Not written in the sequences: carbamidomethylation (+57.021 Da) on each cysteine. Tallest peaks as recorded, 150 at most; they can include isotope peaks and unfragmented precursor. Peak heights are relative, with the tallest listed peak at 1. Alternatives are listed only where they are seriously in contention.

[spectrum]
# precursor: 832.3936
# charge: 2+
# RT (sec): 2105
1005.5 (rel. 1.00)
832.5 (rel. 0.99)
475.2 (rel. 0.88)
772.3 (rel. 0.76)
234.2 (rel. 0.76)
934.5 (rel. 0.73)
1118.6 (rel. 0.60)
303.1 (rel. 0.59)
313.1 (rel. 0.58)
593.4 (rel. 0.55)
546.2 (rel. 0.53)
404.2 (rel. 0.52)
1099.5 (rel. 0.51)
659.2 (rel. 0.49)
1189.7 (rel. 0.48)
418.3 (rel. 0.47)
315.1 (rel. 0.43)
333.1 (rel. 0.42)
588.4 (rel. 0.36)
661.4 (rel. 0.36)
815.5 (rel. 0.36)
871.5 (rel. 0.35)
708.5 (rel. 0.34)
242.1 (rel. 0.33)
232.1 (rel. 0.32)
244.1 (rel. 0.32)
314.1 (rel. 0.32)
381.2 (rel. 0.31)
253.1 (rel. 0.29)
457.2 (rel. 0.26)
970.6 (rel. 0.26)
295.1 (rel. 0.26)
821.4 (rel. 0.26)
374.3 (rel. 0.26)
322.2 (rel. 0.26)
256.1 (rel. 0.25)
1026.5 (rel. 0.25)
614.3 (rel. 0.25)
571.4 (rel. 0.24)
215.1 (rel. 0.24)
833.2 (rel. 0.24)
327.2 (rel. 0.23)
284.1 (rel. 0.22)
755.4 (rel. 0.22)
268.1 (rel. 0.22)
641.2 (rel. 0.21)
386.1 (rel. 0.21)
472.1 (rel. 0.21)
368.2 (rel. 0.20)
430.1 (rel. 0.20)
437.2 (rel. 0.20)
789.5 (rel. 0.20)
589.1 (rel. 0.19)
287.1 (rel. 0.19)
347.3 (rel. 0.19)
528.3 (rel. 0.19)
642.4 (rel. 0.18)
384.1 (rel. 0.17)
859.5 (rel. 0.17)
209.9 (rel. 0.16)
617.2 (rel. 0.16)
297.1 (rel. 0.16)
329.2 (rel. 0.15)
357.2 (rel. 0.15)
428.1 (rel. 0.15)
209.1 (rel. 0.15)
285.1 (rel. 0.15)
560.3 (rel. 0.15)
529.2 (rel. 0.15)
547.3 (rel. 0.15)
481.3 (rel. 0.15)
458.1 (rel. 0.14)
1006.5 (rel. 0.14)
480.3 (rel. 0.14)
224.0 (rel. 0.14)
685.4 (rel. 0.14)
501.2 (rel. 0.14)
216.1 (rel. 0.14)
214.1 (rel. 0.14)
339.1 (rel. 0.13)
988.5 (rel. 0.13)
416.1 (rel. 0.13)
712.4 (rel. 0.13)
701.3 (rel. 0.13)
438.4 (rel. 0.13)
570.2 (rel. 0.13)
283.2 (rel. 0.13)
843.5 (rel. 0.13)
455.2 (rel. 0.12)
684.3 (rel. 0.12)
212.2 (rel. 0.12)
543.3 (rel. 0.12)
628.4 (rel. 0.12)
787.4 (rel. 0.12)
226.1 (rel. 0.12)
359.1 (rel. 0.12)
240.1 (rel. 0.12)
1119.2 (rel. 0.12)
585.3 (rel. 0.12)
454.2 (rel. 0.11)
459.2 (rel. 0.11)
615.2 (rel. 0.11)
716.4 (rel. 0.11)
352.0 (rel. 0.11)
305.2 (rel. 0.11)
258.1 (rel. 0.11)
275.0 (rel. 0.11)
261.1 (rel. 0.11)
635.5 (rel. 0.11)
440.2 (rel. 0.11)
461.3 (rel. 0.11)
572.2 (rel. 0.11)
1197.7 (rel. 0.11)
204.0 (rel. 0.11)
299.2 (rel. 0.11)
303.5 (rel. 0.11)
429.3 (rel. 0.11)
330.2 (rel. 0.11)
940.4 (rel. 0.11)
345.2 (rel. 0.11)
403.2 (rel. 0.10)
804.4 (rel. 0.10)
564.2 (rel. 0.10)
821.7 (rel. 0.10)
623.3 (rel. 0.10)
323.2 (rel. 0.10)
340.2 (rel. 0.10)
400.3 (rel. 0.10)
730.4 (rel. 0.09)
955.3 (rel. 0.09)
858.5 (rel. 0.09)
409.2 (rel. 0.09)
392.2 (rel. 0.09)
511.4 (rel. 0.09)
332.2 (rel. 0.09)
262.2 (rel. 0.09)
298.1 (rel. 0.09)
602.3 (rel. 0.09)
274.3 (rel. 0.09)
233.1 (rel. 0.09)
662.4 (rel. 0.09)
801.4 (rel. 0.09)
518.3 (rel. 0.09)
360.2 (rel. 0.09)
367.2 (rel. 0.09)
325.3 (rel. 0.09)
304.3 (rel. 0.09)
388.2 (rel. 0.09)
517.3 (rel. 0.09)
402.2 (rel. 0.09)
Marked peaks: 234.2: y2 +SK; 347.3: y3 +I; 418.3: y4 +A; 661.4: y6 +NE; 821.4: y7 +C; 934.5: y8 +L; 1005.5: y9 +A; 1118.6: y10 +L; 1189.7: y11 +A; 333.1: b3 +GDC; 404.2: b4 +A; 475.2: b5 +A; 546.2: b6 +A; 659.2: b7 +L; 730.4: b8 +A; 843.5: b9 +L; 329.2: y3-H2O; 400.3: y4-H2O; 988.5: y9-NH3; 315.1: b3-H2O; 457.2: b5-H2O; 528.3: b6-H2O; 712.4: b8-H2O; 1099.5: b11-H2O; 305.2: a3; 518.3: a6; 662.4: y6 isotope; 1006.5: y9 isotope
Suggested sequence: GDCAAALALCNEAISK - 0.99
Precursor mass error: +1.3 ppm
Bond coverage: 11 of 15
Protein: Ubiquitin carboxyl-terminal hydrolase 54 (USP54, Q70EL1)
Location: 814-829
Organism: Homo sapiens
Neutral mass: 1662.773 Da

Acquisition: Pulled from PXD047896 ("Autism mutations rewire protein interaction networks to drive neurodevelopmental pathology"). organism=Homo sapiens. Sample conditions: method: Orbitrap Fusion Lumos, label-free. The enzyme used for digestion was trypsin. The data were collected using HCD fragmentation. Fragment masses are of low resolution, good to about 0.5 m/z.